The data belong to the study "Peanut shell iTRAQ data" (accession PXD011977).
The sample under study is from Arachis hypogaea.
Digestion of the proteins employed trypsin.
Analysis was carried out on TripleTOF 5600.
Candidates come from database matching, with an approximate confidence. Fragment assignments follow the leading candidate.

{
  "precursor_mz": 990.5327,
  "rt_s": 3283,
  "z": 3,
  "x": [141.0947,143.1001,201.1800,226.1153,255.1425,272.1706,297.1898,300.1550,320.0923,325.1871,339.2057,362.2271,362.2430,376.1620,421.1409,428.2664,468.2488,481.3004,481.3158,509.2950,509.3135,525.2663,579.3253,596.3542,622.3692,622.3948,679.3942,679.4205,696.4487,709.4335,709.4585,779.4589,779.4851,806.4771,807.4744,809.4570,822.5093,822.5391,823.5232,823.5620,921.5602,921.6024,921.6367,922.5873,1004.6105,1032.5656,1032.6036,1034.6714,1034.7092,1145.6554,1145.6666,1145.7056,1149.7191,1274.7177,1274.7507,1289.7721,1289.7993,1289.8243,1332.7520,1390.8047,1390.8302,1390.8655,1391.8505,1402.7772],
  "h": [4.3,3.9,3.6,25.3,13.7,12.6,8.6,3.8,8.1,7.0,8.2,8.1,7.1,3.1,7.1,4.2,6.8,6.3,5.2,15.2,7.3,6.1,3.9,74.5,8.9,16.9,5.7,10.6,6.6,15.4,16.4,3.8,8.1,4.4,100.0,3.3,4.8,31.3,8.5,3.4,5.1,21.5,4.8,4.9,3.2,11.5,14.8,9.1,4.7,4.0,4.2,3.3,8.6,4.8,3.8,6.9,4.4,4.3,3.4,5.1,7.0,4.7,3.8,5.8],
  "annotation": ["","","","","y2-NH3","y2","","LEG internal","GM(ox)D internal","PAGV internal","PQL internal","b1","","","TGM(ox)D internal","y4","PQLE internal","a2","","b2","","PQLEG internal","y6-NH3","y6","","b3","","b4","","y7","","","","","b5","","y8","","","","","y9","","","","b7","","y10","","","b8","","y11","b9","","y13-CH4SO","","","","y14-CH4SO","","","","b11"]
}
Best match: (itraq8)-GFLGQPQLEGALTGM(ox)DLVIIPAGVPR 0.99
Formula: C127[13C]7H221N34[15N]O38S
Order not shown by the fragments: P6-Q7, G10-A11, L12-M15, P21-A22, G23-V24, P25-R26